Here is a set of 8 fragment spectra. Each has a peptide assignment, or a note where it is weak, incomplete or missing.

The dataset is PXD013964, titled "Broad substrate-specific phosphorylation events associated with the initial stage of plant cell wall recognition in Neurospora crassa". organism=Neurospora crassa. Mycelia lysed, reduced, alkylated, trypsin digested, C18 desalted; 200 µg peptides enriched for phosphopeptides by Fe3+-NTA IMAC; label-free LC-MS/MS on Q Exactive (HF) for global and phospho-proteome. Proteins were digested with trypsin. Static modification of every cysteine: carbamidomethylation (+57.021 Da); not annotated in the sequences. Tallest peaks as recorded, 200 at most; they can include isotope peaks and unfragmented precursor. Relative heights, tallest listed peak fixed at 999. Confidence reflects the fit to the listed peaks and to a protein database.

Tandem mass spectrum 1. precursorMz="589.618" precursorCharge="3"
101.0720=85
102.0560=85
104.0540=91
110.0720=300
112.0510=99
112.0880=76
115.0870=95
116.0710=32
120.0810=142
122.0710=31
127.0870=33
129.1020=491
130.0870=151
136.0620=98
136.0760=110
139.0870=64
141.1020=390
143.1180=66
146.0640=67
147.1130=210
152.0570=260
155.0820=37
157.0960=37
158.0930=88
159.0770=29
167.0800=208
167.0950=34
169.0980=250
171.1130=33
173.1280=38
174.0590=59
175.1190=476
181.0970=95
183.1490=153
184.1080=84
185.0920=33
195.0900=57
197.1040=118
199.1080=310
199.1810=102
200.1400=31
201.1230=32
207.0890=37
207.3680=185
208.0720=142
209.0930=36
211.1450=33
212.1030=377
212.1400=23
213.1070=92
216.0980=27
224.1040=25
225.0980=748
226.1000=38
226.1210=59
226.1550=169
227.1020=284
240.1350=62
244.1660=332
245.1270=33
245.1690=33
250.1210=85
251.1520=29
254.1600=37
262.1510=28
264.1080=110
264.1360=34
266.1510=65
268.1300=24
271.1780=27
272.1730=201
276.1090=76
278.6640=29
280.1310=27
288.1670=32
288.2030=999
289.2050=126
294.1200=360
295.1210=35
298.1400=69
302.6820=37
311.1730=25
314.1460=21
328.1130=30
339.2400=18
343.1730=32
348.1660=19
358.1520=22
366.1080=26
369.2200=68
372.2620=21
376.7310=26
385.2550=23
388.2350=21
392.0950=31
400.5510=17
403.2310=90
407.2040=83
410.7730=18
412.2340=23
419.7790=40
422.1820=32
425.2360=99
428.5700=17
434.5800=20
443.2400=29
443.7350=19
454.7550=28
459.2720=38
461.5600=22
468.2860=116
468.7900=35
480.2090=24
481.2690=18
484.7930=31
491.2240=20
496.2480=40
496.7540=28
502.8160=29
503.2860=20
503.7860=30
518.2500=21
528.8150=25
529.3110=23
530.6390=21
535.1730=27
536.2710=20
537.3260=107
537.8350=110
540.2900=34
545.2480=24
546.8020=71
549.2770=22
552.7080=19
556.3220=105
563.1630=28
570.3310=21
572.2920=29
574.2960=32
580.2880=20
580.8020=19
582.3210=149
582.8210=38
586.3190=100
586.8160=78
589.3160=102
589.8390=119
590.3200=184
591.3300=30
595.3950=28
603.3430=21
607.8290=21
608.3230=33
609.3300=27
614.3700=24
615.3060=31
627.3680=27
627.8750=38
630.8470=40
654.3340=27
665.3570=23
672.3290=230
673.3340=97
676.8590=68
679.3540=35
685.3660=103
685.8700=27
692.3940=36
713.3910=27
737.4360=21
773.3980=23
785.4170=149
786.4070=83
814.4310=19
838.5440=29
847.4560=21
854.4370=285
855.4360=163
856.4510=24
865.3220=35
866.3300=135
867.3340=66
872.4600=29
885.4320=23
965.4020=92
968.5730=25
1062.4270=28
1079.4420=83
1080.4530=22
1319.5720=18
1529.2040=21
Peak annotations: no ion series assigned
Possible sequences: no peptide assigned

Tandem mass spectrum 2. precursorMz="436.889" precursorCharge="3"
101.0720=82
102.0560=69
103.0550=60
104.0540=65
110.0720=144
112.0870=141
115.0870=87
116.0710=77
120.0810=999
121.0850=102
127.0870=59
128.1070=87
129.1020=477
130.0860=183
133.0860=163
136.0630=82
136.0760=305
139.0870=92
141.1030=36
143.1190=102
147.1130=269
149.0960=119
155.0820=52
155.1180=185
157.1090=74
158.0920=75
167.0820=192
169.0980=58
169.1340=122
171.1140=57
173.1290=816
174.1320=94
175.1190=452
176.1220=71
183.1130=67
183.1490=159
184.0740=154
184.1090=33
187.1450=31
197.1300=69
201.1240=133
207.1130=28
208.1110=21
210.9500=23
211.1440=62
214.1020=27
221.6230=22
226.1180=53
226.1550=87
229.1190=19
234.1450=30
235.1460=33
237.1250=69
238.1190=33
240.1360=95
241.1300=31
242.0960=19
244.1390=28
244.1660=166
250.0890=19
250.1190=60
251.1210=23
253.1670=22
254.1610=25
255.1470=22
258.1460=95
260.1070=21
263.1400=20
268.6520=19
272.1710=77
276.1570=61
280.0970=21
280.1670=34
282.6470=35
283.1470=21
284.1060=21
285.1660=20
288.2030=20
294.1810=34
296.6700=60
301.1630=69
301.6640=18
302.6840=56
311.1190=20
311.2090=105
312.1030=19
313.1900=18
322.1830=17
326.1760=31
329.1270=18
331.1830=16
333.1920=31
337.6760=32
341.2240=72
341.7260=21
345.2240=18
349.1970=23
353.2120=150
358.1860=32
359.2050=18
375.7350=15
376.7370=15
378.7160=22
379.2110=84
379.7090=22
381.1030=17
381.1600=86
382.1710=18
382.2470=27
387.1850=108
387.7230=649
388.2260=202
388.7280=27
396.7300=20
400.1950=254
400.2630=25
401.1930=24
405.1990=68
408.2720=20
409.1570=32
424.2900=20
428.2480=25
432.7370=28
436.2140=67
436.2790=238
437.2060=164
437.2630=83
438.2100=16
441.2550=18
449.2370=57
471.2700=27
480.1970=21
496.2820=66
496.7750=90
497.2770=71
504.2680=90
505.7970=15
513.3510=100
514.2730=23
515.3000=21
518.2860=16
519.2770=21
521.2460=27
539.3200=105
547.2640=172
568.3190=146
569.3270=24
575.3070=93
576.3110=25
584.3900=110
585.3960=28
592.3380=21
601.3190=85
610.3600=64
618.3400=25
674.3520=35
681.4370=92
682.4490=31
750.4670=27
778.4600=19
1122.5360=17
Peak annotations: 175.1190 (y1 +R), 405.1990 (y6^2), 201.1240 (b2 +IS), 258.1460 (b3 +G), 387.1850 (b4 +E), 601.3190 (b6 +LT), 157.1090 (y1-18), 158.0920 (y1-17), 183.1130 (b2-18), 240.1360 (b3-18), 173.1290 (a2), 102.0560 (imm. E), 104.0540 (imm. M), 112.0870 (imm. R-17), 174.1320 (a2 iso1), 176.1220 (y1 iso1)
Possible sequences: {"ISGELTEM[+15.9949]TRR": "30%"}

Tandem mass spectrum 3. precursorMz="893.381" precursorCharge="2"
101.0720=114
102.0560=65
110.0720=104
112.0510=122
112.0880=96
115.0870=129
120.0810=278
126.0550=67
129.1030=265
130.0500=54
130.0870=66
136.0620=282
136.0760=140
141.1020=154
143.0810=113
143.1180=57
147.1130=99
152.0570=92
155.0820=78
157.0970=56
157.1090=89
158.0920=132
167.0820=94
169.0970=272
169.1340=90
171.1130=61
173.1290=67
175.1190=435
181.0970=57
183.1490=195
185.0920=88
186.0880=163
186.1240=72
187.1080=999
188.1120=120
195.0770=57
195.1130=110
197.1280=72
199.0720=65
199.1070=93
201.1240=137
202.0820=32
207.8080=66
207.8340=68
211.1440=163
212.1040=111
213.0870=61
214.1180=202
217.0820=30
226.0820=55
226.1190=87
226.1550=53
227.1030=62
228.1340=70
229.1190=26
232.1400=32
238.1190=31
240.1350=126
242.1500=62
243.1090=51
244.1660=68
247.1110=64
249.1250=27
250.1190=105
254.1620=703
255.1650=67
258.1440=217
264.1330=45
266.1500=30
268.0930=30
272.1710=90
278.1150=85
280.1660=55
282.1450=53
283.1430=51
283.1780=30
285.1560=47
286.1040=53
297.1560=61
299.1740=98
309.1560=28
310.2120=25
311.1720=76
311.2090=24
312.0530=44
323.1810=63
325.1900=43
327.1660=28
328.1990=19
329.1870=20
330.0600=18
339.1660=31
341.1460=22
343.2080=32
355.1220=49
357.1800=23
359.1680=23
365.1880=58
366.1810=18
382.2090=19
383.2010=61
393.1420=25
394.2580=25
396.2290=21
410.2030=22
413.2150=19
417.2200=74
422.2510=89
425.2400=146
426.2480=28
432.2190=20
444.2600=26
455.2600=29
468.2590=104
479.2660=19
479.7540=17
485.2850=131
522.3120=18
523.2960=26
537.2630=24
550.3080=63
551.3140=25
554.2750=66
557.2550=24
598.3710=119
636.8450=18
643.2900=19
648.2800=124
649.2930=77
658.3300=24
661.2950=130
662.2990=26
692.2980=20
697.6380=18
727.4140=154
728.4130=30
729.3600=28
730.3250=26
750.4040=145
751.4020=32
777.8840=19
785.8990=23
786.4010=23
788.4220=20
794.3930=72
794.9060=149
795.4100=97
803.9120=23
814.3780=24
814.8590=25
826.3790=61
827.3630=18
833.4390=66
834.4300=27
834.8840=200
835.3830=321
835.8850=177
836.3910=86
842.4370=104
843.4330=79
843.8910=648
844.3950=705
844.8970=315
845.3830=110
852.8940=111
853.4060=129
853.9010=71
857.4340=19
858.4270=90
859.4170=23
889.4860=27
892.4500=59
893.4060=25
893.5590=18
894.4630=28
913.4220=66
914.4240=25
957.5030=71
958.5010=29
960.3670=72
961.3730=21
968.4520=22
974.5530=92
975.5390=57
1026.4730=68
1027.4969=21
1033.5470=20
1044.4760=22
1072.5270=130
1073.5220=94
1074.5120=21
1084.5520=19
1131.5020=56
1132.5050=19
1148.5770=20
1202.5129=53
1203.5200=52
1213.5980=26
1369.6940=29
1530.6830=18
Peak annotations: 175.1190 (y1 +R), 485.2850 (y5), 598.3710 (y6 +L), 727.4140 (y7 +E), 842.4370 (y8 +D), 254.1620 (b2 +RP), 383.2010 (b3 +E), 661.2950 (b5 +YD), 157.1090 (y1-18), 158.0920 (y1-17), 468.2590 (y5-17), 413.2150 (y8-17^2), 1530.6830 (y14-98), 366.1810 (b3-17), 643.2900 (b5-18), 730.3250 (b6-98), 960.3670 (b8-98), 1202.5129 (b10-98), 843.8910 (prec-98^2), 212.1040 (int. PGG), 214.1180 (int. GGV), 311.1720 (int. PGGV), 325.1900 (int. LPGG), 102.0560 (imm. E), 112.0880 (imm. R-17), 136.0760 (imm. Y), 255.1650 (b2 iso1), 662.2990 (b5 iso1), 728.4130 (y7 iso1), 843.4330 (y8 iso1), 844.3950 (prec-98^2 iso1), 844.8970 (prec-98^2 iso2), 961.3730 (b8-98 iso1), 1203.5200 (b10-98 iso1)
Possible sequences: {"RPEYDS[+79.9663]DDELPGGVR as its M+1 isotope": "90%"}
Elemental formula: C71H110N21O31P; Matched intensity: 30%; Backbone bonds with an ion: 8 of 14

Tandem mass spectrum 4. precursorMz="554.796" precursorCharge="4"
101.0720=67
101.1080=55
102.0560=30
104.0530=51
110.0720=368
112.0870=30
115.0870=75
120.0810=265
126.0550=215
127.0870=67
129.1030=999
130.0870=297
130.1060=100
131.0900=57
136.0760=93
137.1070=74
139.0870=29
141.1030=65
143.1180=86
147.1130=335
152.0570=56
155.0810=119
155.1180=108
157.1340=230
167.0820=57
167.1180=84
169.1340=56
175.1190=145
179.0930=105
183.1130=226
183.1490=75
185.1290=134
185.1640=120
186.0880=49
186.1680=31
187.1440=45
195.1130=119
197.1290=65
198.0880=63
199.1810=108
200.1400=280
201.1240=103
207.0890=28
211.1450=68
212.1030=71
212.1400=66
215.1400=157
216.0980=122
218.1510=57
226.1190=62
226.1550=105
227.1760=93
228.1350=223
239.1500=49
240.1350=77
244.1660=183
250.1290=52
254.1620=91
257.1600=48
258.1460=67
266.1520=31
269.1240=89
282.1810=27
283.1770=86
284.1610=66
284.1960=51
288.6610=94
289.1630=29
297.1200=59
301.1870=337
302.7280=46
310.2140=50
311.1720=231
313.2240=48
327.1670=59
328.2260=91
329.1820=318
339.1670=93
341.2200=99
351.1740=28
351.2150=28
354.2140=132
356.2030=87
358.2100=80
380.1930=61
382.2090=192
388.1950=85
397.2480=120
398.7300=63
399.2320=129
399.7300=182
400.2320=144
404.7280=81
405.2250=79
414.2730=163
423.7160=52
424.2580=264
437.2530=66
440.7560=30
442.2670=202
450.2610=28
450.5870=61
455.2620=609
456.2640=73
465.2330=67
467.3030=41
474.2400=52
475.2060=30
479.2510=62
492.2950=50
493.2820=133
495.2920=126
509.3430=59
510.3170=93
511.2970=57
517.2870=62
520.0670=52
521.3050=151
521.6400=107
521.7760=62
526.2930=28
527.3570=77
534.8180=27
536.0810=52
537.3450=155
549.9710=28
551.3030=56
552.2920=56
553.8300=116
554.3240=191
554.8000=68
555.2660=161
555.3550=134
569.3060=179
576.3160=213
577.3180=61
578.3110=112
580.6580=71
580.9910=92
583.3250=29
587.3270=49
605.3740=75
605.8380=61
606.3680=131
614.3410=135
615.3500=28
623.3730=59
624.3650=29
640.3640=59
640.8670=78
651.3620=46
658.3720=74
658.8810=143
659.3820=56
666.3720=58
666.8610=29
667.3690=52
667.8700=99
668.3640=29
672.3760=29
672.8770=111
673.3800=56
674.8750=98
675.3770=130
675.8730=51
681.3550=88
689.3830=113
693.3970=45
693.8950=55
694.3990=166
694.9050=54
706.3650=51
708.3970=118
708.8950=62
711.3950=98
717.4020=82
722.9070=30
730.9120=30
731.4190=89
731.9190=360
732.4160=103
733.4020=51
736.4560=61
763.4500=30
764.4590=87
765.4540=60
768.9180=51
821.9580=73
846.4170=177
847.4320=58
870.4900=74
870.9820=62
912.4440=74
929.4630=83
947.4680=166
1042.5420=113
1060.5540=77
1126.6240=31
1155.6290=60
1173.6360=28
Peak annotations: no ion series assigned
Possible sequences: no confident match

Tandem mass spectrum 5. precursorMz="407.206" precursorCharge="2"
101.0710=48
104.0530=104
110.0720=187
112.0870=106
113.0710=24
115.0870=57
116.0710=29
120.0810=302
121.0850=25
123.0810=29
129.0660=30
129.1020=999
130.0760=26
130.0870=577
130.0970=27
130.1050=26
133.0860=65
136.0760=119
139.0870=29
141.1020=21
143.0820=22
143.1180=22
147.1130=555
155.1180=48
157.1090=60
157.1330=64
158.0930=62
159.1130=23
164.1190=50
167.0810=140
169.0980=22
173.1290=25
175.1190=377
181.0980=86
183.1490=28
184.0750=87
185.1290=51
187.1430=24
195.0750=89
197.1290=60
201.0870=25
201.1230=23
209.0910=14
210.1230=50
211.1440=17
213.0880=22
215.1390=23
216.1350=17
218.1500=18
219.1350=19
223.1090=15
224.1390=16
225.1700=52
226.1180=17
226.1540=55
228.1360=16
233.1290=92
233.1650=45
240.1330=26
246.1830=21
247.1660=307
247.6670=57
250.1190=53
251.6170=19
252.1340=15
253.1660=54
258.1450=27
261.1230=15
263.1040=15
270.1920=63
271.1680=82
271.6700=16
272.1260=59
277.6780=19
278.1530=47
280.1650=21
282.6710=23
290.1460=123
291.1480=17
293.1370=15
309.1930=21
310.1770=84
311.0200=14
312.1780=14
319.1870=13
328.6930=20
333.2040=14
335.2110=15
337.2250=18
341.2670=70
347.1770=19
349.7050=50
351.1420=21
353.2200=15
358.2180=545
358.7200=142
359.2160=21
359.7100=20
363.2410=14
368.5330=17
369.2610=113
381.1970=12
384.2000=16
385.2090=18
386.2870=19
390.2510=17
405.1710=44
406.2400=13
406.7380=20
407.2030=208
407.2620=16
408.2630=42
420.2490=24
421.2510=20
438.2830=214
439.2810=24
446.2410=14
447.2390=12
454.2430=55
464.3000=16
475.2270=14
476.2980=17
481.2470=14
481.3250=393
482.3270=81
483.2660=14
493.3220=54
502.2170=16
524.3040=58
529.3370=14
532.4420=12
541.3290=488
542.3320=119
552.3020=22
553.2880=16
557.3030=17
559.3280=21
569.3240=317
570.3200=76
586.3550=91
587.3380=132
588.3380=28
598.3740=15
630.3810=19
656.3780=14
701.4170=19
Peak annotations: no ion series assigned
Possible sequences: no peptide assigned

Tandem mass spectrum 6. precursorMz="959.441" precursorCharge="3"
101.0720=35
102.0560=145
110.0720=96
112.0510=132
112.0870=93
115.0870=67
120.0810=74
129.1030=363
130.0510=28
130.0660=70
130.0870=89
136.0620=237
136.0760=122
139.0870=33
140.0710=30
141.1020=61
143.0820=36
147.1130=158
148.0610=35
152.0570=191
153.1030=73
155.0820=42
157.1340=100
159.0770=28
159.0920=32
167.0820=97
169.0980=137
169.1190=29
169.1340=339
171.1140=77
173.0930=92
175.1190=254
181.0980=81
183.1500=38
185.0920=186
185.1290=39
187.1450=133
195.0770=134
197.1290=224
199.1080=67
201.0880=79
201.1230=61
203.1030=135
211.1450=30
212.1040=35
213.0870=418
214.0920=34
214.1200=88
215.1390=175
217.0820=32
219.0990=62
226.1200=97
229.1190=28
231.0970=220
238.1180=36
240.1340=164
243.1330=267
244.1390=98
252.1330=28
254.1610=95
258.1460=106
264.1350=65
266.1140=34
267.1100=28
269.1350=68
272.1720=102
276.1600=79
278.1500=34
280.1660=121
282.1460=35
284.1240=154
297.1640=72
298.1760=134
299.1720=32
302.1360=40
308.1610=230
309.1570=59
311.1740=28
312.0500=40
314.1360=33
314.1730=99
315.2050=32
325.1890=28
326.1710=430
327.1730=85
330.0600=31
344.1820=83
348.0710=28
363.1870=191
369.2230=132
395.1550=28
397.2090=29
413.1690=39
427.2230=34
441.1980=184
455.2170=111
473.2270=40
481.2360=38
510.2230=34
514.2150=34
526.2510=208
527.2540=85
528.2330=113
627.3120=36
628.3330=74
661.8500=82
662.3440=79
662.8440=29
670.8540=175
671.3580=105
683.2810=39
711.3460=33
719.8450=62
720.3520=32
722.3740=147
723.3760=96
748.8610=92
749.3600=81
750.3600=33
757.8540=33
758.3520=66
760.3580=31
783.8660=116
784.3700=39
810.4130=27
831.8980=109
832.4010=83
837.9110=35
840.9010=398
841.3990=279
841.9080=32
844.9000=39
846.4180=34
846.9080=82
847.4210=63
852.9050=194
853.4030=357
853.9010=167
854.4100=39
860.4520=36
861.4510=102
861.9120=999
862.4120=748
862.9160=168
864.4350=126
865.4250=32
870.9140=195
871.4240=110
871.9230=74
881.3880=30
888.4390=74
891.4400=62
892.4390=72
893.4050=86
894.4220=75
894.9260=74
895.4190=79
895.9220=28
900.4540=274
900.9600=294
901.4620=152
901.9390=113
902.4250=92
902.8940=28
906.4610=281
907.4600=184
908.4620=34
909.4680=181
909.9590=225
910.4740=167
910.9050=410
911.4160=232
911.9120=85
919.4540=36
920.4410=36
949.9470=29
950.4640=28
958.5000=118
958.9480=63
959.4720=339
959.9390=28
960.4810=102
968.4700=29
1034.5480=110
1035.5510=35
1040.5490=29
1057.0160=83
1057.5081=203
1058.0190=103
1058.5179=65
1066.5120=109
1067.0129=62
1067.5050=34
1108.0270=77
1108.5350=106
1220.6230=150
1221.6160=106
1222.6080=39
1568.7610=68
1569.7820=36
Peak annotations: no ion series assigned
Possible sequences: none found

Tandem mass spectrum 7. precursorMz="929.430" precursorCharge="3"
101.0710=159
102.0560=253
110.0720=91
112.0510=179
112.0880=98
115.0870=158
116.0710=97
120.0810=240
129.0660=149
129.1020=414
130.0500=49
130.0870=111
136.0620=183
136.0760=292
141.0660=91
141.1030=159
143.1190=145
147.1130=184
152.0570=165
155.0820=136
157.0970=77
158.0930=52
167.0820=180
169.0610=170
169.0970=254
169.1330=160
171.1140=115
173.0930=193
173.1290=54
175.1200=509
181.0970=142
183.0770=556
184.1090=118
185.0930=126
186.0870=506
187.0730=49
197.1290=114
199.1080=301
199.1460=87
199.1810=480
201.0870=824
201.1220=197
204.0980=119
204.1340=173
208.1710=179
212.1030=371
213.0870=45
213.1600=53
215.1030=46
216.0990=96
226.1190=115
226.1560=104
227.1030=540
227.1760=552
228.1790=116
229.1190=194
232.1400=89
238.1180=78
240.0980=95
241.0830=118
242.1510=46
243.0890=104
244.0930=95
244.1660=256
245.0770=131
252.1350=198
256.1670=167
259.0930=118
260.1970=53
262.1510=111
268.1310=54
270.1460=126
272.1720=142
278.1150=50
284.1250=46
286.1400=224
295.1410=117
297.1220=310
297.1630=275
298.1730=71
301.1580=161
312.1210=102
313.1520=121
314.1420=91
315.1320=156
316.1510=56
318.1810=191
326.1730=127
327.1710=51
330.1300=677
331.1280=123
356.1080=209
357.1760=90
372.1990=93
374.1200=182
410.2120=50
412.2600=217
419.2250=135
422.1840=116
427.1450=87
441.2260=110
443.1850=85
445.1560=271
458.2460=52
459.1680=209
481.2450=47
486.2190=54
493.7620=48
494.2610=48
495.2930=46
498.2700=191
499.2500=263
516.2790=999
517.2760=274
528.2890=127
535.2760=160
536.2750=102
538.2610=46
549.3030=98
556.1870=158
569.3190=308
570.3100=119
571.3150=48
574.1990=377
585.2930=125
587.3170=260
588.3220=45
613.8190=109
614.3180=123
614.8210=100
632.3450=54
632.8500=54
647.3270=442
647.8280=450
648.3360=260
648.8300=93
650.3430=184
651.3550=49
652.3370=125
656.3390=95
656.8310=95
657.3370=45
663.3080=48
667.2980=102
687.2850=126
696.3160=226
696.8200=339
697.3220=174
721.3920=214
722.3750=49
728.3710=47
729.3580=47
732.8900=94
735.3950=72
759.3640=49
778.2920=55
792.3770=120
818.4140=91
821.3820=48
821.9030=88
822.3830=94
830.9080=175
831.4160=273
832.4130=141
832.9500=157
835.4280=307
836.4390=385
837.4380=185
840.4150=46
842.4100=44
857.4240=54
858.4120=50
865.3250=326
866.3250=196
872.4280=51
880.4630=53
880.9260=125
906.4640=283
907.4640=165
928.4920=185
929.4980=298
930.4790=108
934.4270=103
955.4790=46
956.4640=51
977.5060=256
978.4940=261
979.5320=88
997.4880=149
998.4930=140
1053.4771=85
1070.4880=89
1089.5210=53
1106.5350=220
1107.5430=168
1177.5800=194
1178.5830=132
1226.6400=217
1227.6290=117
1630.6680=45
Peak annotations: no ion series assigned
Possible sequences: no reliable match

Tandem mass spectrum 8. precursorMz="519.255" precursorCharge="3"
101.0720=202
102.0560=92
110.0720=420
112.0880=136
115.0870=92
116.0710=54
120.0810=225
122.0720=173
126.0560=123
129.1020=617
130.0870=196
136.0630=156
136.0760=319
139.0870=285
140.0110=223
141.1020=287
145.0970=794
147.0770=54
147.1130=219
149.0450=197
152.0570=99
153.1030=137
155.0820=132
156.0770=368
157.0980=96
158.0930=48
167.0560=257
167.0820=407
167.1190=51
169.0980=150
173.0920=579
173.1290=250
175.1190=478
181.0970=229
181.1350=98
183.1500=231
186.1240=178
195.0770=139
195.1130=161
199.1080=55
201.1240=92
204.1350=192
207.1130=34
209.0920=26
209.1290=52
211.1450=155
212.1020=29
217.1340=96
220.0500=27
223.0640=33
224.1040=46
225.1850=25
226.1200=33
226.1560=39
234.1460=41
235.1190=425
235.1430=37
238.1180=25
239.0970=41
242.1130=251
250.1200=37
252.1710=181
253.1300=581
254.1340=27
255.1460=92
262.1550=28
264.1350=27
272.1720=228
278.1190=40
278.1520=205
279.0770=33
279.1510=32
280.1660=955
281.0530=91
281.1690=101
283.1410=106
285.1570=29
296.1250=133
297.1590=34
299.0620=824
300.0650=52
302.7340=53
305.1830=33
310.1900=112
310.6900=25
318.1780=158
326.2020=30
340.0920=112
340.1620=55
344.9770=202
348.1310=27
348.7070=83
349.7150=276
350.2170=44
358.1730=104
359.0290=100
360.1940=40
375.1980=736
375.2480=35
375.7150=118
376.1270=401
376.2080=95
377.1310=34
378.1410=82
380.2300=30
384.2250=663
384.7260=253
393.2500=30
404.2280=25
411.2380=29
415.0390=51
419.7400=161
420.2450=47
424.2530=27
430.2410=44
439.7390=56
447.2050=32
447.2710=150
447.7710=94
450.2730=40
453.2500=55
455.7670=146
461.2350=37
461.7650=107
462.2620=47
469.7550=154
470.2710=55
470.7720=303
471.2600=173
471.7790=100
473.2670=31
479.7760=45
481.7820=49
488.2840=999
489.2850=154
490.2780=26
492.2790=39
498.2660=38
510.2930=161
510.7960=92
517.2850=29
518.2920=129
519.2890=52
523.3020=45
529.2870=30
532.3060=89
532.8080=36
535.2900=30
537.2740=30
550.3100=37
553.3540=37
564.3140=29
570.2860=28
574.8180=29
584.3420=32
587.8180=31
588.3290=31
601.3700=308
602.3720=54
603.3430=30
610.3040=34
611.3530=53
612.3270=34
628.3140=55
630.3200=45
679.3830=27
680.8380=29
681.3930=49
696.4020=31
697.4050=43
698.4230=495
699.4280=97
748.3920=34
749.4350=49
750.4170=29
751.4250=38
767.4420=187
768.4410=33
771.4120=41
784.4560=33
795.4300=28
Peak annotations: no ion series assigned
Possible sequences: none found